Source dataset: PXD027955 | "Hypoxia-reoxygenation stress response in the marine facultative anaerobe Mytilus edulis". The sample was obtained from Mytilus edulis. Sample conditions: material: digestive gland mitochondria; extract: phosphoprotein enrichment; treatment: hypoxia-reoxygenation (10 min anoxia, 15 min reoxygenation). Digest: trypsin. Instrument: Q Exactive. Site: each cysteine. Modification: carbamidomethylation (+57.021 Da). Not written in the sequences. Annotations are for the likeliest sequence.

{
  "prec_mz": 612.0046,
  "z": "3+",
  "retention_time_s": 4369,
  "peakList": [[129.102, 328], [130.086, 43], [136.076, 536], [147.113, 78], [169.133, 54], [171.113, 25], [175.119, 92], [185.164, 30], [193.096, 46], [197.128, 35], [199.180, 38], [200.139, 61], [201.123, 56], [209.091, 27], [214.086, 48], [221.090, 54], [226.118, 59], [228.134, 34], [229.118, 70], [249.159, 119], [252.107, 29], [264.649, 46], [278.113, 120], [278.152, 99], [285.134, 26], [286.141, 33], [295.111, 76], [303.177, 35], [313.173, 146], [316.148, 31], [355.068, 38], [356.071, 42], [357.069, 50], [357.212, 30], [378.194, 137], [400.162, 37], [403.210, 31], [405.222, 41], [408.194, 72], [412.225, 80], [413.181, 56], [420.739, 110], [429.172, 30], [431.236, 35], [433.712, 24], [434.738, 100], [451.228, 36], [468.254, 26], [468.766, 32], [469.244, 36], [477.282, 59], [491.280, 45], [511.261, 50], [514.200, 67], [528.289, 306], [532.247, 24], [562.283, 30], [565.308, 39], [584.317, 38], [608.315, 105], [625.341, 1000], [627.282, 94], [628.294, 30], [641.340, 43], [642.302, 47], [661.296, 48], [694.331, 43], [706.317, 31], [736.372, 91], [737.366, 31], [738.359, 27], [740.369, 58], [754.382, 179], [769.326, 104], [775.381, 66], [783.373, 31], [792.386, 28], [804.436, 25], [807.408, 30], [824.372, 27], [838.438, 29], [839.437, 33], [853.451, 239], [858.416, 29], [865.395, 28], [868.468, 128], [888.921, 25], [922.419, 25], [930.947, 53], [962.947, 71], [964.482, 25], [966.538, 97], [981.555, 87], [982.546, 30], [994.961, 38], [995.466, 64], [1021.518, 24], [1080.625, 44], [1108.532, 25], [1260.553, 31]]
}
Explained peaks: [(175.119, "y1"), (200.139, "internal NL-CO"), (201.123, "internal VE-CO"), (226.118, "internal PQ"), (228.134, "internal NL"), (229.118, "internal VE"), (252.107, "internal HN"), (264.649, "y4(2+)"), (285.134, "internal FH"), (303.177, "y2"), (313.173, "y5(2+)"), (357.212, "b3"), (378.194, "b6(2+)"), (400.162, "internal DFH"), (431.236, "y3"), (434.738, "b7(2+)"), (451.228, "internal PPQQ"), (491.280, "b8(2+)"), (511.261, "y4-NH3"), (514.200, "internal DFHN"), (528.289, "y4"), (608.315, "y5-NH3"), (625.341, "y5"), (641.340, "b5"), (736.372, "y6-H2O"), (737.366, "b6-H2O"), (738.359, "b6-NH3"), (754.382, "y6"), (853.451, "y7"), (868.468, "b7"), (966.538, "y8"), (981.555, "b8"), (1080.625, "b9")]
Assignment: LKDFHNLLVEPPQQR [98%]
Mods: none
Chemical formula: C83H132N24O23
Monoisotopic mass: 1832.9897 Da
Error: +1.2 ppm
Matched intensity: 48%
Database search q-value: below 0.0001
Neutral mass: 1832.992 Da
Residues whose order the peaks leave open: L1-D3, F4-H5